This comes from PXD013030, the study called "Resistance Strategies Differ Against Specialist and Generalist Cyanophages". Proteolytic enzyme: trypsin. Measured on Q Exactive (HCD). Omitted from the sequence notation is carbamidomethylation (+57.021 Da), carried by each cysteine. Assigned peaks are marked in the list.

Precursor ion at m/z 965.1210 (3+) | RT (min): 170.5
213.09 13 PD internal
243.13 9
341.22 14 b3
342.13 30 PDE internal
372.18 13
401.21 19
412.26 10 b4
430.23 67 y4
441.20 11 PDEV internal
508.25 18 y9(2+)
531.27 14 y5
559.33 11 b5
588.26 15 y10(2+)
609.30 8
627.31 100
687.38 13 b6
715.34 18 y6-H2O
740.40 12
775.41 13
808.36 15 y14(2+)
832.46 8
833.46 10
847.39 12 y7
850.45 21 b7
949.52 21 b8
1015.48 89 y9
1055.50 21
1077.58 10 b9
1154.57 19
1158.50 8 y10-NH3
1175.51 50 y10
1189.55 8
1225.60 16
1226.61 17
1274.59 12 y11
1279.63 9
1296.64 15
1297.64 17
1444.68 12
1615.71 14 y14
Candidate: VLQAFQYVQSNPDEVCPANW(ox)TPGEK (confidence 0.75)